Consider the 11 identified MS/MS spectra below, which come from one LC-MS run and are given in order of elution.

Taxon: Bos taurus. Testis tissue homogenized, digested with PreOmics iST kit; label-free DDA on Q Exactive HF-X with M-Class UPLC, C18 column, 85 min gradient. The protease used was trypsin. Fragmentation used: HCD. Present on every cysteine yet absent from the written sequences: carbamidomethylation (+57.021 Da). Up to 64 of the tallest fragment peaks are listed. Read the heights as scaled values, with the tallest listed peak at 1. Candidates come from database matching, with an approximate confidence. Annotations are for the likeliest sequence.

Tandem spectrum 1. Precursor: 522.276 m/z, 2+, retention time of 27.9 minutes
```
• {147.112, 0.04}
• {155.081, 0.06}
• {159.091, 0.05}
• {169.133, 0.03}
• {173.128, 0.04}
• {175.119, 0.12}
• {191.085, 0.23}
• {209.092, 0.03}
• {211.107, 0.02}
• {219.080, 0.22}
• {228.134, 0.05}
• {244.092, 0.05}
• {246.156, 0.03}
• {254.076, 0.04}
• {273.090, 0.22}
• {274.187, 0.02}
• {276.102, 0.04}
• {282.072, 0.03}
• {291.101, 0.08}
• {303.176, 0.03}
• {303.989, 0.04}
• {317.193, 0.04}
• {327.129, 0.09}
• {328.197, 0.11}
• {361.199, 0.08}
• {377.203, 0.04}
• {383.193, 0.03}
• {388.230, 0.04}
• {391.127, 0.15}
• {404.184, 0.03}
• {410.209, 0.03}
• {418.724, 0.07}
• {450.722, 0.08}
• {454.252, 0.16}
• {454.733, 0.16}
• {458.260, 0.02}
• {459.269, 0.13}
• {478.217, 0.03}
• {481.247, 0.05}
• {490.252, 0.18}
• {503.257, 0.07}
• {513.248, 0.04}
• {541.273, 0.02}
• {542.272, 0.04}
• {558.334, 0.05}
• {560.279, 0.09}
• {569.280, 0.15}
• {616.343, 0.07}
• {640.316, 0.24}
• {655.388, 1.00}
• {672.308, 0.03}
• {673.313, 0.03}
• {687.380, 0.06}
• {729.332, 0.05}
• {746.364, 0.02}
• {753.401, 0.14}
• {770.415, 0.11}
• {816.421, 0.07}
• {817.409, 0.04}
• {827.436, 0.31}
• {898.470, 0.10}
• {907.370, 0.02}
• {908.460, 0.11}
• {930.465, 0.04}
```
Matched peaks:
y1: 175.119
b2-NH3: 211.107
b2: 228.134
y4: 503.257
y5: 616.343
y6: 687.380
y7: 816.421
y8: 930.465
Matches:
  LNEALQAER (confidence 0.90)
Chemical formula: C43H74N14O16
Calculated mass: 1042.5407 Da
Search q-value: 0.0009
Order not fixed by the main ion series: Q6-E8
Probably mixed in: M(ox)AGDPVANVR (2+, m/z 523.26): b2 219.080, y2 274.187, b3 276.102, y3 388.230, b4 391.127, y4 459.269, y5 558.334, y6 655.388, y7 770.415, y8 827.436, y9 898.470

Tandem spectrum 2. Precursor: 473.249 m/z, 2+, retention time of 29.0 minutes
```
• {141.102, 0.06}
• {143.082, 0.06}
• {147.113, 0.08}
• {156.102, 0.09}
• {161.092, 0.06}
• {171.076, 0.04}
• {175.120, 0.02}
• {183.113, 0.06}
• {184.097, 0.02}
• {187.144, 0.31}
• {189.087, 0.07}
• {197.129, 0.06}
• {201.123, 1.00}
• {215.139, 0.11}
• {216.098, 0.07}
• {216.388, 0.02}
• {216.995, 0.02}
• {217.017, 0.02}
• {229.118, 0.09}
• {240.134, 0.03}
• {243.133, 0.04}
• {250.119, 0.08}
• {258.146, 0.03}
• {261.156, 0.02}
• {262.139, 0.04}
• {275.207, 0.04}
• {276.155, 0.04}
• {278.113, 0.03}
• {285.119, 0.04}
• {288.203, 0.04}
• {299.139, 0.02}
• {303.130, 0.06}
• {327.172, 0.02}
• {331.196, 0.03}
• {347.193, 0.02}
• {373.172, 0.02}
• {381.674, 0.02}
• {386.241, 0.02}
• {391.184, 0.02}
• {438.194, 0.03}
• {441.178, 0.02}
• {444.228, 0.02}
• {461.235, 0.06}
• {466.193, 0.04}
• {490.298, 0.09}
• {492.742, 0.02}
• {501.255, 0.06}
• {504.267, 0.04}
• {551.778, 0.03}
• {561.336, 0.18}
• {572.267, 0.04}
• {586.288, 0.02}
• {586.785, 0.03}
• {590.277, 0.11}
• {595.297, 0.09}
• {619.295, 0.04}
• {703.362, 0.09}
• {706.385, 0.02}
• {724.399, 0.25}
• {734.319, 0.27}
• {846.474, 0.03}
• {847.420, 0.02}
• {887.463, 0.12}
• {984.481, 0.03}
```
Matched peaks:
y1: 147.113
a2: 215.139
b2: 243.133
y2-H2O: 258.146
y2: 276.155
y3: 347.193
y4: 461.235
y5-H2O: 572.267
y5: 590.277
y6: 703.362
Matches:
  ELLENAEK (confidence 0.85)
  anything else (confidence 0.15)
Chemical formula: C40H68N10O16
Calculated mass: 944.4815 Da
Order not fixed by the main ion series: E1-L2

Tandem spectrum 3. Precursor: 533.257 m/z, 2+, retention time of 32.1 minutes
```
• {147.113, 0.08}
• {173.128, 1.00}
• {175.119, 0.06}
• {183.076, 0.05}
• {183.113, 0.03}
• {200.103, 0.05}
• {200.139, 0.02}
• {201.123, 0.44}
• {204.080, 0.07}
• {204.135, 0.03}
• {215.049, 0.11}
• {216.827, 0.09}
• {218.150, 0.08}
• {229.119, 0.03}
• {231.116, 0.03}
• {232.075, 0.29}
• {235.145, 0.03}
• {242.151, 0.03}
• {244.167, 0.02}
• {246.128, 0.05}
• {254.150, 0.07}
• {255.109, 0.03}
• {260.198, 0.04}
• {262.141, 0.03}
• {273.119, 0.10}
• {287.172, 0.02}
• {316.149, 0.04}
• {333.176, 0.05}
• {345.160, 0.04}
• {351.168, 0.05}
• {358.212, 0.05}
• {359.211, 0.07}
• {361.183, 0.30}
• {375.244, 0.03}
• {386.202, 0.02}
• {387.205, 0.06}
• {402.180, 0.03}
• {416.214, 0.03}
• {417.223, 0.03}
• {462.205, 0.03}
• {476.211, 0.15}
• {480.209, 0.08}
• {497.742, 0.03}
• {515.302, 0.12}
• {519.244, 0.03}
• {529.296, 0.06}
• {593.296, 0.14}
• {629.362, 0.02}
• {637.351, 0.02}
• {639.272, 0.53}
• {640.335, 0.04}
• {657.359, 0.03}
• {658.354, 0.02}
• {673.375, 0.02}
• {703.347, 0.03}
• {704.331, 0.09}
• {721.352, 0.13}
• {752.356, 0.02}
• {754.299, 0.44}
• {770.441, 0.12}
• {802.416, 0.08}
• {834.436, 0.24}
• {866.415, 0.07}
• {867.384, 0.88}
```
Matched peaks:
y1: 147.113
a2: 204.080
y2: 204.135
b2: 232.075
y3-CH4SO: 287.172
b3: 345.160
y3: 351.168
y6^2: 361.183
int. CLQ: 402.180
y4-CH4SO: 416.214
y4-H2O: 462.205
y4: 480.209
y8^2: 497.742
y5-CH4SO: 529.296
y5: 593.296
y6-CH4SO: 657.359
y6-H2O: 703.347
y6-NH3: 704.331
y6: 721.352
y7-CH4SO: 770.441
y7: 834.436
Matches:
  ACLQIEM(ox)GK (confidence 0.99)
Chemical formula: C43H76N12O15S2
Calculated mass: 1064.4995 Da
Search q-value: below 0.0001
Order not fixed by the main ion series: none

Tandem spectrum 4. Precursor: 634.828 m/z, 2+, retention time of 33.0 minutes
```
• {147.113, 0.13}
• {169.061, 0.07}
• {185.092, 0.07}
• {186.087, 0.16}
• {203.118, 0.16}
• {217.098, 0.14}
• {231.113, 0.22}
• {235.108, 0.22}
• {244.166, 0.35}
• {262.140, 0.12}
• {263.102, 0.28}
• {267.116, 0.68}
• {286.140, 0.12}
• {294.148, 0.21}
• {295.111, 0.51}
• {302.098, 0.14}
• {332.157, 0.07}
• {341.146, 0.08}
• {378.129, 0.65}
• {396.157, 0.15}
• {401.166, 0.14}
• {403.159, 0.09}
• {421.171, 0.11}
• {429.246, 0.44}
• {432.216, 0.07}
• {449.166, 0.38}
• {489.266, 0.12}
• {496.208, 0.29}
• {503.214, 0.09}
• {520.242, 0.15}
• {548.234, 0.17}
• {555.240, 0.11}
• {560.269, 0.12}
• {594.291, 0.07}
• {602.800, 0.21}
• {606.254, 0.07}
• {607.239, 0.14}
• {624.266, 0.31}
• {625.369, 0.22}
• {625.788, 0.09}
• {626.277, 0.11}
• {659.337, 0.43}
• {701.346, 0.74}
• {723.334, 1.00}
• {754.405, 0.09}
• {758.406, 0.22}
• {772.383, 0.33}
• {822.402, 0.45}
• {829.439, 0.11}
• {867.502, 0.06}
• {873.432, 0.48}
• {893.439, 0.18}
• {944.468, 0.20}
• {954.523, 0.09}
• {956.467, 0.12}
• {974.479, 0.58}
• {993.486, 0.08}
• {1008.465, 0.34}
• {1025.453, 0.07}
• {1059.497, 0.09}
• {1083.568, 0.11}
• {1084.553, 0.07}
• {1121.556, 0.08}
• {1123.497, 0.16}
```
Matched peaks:
y1: 147.113
b2-NH3: 169.061
b2: 186.087
y4: 429.246
y6: 625.369
b6-H2O: 626.277
b7-H2O: 723.334
y7: 754.405
b8-H2O: 822.402
y8: 867.502
y9: 954.523
y10: 1083.568
Matches:
  GQESLEPVPGQK (confidence 0.99)
Chemical formula: C54H89N15O20
Calculated mass: 1267.6408 Da
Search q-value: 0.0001
Order not fixed by the main ion series: G1-Q2, P7-V8, P9-Q11
Probably mixed in: M(ox)FTTAPDQVDK (2+, m/z 634.79): y2 262.140, b2 295.111, b3 396.157, y4 489.266, y6 701.346, y7 772.383, y8 873.432, y9 974.479

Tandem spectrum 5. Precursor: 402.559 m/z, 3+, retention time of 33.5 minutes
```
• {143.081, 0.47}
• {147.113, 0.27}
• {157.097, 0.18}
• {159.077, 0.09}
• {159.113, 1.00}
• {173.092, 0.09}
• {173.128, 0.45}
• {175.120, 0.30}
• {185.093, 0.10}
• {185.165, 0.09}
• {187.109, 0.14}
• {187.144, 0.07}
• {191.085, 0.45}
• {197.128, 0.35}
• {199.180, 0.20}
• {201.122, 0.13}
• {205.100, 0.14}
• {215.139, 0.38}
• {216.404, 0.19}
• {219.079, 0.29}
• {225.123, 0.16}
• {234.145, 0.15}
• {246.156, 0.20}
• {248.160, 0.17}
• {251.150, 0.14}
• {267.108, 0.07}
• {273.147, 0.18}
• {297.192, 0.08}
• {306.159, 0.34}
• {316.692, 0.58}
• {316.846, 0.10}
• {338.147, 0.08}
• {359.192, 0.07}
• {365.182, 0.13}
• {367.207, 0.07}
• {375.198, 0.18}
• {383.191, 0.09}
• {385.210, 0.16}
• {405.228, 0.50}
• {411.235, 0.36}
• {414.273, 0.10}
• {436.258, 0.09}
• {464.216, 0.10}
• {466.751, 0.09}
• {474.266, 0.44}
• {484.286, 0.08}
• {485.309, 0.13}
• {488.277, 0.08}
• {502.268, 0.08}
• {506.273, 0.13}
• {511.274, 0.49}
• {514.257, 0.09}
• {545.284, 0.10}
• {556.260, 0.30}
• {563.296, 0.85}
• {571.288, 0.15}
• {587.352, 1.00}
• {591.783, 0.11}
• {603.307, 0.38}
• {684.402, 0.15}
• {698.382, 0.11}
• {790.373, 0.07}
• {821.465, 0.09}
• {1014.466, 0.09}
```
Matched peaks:
y1: 147.113
y2: 248.160
y8^3: 316.846
y3-H2O: 359.192
y4: 514.257
y6: 698.382
Matches:
  SGLHLLAHETK (confidence 0.90)
Chemical formula: C53H88N16O16
Calculated mass: 1204.6564 Da
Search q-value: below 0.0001
Order not fixed by the main ion series: S1-L3, H4-L5, L6-A7, H8-E9

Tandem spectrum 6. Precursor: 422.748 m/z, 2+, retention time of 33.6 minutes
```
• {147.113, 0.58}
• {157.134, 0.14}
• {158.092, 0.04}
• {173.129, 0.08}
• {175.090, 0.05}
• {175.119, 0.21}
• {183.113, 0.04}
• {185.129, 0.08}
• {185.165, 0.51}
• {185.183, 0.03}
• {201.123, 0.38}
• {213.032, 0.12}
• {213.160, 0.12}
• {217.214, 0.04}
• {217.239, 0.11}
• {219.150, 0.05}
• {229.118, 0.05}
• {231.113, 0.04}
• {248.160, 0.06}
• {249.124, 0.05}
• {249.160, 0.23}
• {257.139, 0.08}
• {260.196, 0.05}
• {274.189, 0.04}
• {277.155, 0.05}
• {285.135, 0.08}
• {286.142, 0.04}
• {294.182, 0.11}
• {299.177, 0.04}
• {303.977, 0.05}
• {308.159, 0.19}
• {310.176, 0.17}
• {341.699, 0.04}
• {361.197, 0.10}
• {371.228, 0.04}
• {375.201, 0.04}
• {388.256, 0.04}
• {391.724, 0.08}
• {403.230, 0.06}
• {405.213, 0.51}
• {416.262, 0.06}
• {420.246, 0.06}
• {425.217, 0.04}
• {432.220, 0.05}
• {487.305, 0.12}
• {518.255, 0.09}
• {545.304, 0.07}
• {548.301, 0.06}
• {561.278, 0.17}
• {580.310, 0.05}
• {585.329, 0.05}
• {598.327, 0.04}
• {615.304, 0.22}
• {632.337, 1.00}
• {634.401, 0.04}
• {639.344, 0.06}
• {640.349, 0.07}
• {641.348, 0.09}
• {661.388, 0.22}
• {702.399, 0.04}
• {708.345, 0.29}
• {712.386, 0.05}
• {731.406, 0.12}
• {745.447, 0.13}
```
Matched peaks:
y1-NH3: 158.092
y1: 175.119
a2: 185.165
b2: 213.160
y5-NH3^2: 308.159
y3: 432.220
y4: 545.304
y5-NH3: 615.304
y5: 632.337
y6: 731.406
Matches:
  LVSLQER (confidence 0.98)
Chemical formula: C36H65N11O12
Calculated mass: 843.4814 Da
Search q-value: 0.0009
Order not fixed by the main ion series: Q5-E6

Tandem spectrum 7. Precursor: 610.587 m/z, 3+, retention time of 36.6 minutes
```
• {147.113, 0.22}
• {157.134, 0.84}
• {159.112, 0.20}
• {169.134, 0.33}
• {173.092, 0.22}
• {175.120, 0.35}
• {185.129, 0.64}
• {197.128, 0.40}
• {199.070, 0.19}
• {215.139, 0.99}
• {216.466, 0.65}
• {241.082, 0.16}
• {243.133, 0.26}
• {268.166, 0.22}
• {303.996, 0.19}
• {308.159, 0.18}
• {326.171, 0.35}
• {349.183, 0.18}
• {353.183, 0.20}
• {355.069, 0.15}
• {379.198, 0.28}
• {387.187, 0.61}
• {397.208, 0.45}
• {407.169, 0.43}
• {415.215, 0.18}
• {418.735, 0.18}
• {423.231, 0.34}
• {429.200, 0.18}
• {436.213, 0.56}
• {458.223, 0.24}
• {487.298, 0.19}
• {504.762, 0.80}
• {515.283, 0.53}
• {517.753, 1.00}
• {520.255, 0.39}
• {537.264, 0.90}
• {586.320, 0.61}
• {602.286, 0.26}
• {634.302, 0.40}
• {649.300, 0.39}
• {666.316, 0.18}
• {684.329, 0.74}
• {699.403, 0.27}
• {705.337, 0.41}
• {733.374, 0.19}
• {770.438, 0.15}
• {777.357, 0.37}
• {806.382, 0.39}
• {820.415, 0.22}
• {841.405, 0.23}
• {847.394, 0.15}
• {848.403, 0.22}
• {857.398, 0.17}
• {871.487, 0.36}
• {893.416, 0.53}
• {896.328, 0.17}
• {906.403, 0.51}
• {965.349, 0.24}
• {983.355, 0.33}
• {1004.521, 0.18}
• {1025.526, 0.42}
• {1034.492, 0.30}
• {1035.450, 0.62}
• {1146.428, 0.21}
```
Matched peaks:
y1: 175.120
b3: 349.183
y4: 436.213
y5: 537.264
y6-H2O: 666.316
y6: 684.329
y7: 847.394
b8: 896.328
b9-H2O: 965.349
b9: 983.355
b10: 1146.428
Matches:
  KYGDDSDDSYFTSSSR (confidence 0.90)
Chemical formula: C76H108N20O33
Calculated mass: 1828.7388 Da
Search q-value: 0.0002
Order not fixed by the main ion series: K1-G3, D4-D8

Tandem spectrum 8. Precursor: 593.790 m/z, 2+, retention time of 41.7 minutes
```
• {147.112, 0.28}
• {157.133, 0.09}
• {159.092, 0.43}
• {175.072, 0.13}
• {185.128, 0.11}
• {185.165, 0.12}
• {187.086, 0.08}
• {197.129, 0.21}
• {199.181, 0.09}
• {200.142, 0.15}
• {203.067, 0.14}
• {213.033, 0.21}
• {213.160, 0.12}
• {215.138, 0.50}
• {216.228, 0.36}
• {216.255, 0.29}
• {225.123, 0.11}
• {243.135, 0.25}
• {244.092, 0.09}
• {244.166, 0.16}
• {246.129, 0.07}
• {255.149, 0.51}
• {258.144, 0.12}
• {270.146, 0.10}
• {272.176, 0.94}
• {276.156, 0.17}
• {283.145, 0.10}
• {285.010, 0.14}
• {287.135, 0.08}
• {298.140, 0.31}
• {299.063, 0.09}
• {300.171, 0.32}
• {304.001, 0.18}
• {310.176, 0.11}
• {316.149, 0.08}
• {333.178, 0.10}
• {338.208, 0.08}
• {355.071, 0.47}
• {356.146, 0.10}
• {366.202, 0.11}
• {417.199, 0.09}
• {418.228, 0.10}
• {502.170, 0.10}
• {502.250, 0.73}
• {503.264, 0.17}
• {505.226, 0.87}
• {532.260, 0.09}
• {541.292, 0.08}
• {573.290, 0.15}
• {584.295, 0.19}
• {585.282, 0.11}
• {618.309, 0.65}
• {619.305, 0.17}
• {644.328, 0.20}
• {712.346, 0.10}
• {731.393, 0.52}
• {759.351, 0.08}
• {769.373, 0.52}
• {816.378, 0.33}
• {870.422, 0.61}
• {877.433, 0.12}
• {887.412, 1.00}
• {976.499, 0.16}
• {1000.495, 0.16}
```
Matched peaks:
y1: 147.112
immonium W: 159.092
int. AGD: 244.092
y2-H2O: 258.144
a2: 272.176
y2: 276.156
int. APE: 298.140
b2: 300.171
int. PEE: 356.146
y4: 502.250
y5: 573.290
precursor-NH3^2: 585.282
y6: 644.328
y7: 759.351
y8: 816.378
y9: 887.412
y10: 1000.495
Matches:
  WLAGDAAPEEK (confidence 0.99)
Chemical formula: C53H79N13O18
Calculated mass: 1185.5666 Da
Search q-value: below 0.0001
Order not fixed by the main ion series: P8-E9

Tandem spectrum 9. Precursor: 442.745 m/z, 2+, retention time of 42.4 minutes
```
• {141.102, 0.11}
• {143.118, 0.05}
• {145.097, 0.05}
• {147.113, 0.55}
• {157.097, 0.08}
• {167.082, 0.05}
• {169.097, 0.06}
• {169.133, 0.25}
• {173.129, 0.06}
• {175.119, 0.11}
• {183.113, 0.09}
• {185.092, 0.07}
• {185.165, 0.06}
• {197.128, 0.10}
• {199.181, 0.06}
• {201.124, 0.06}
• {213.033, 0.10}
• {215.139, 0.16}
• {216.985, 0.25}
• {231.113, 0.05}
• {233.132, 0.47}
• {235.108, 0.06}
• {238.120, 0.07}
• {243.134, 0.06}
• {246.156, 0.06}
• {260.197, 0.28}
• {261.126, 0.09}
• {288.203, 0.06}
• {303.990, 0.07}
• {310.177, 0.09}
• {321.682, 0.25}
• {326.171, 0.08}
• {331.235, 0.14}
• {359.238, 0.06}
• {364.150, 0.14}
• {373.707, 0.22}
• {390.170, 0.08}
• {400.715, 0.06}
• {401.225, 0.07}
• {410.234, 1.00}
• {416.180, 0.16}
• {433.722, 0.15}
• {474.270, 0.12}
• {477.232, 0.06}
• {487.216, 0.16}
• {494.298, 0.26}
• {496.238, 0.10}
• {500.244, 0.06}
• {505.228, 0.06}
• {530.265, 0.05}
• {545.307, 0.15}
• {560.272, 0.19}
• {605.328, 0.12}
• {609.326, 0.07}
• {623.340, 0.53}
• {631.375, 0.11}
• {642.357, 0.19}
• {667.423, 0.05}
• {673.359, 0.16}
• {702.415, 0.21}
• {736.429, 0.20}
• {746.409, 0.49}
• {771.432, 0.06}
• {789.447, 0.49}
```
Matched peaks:
y1: 175.119
a2: 215.139
b2: 243.134
y2: 246.156
y6^2: 321.682
y3: 359.238
y4: 474.270
y5: 545.307
y6: 642.357
Matches:
  ELPADLAR (confidence 0.90)
Chemical formula: C38H65N11O13
Calculated mass: 883.4763 Da
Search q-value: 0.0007
Order not fixed by the main ion series: E1-L2
Probably mixed in: M(ox)LEYALK (2+, m/z 442.23): y1 147.113, y2 260.197, b2 261.126, y3 331.235, b3 390.170, y4 494.298, y5 623.340

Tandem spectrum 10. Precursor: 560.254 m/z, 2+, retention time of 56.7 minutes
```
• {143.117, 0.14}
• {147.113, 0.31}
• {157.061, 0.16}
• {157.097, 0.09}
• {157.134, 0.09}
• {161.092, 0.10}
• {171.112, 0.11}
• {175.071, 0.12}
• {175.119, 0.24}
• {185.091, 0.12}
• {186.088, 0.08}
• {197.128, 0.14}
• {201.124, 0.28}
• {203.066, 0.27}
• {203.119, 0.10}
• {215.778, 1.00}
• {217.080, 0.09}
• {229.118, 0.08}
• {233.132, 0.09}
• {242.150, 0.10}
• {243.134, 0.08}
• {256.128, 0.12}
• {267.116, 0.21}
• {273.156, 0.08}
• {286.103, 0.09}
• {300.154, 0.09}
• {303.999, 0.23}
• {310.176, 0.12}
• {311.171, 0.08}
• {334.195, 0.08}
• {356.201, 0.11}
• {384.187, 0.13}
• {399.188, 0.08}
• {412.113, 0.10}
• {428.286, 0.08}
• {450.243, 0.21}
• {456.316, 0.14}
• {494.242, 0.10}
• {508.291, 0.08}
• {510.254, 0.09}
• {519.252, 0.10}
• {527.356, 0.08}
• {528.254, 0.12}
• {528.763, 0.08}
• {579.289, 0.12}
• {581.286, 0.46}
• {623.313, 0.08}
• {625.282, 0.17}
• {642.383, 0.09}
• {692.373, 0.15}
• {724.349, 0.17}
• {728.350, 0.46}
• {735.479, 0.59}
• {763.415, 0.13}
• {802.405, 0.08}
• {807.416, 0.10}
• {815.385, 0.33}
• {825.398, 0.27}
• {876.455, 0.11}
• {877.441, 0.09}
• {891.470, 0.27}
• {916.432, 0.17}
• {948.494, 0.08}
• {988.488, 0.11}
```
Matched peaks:
y1: 147.113
a2: 267.116
y4: 510.254
precursor-CH4SO^2: 528.254
y5: 625.282
y6: 724.349
y7: 825.398
Matches:
  M(ox)FTVDSFEK (confidence 0.90)
Chemical formula: C50H74N10O17S
Calculated mass: 1118.4954 Da
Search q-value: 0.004
Order not fixed by the main ion series: M1-F2, S6-E8
Probably mixed in: SDTSFMFQR (2+, m/z 559.75): y1 175.119, b2 203.066, y3 450.243, y4 581.286, y5 728.350, y6 815.385, y7 916.432

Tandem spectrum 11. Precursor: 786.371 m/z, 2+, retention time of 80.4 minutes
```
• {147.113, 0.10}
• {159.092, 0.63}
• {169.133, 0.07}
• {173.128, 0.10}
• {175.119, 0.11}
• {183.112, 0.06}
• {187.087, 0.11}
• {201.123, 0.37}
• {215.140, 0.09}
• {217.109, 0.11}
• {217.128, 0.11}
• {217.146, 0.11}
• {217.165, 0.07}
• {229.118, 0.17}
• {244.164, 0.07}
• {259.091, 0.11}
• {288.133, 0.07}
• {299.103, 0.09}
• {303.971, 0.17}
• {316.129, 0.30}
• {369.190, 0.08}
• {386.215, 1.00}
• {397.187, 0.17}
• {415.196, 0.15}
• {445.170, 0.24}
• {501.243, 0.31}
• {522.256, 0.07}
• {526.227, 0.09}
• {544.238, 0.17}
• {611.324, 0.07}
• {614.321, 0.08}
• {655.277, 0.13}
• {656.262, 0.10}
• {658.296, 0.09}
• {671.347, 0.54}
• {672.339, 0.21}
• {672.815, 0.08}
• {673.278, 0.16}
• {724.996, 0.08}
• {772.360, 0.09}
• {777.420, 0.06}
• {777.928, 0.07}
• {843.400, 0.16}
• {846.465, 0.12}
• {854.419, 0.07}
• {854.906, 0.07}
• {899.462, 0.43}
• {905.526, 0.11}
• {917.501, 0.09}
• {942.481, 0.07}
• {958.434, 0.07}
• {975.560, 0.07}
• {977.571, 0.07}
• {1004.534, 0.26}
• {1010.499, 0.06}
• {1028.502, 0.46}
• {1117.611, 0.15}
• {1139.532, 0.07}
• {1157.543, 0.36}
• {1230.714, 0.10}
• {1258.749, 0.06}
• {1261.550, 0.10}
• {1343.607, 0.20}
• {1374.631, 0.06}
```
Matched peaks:
immonium W: 159.092
y1: 175.119
a2: 201.123
b2: 229.118
int. EE: 259.091
int. WE-CO: 288.133
int. WE: 316.129
y3-NH3: 369.190
y3: 386.215
b3-H2O: 397.187
b3: 415.196
int. WEE: 445.170
y4: 501.243
b4-H2O: 526.227
b4: 544.238
y5: 614.321
b5-H2O: 655.277
y6: 671.347
b5: 673.278
y8: 899.462
b8: 958.434
y9-H2O: 1010.499
y9: 1028.502
y10-H2O: 1139.532
y10: 1157.543
y11: 1343.607
Matches:
  EVWEELDGLDPNR (confidence 0.99)
Chemical formula: C68H102N18O25
Calculated mass: 1570.7264 Da
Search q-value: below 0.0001
Order not fixed by the main ion series: E1-V2, L6-D7, P11-N12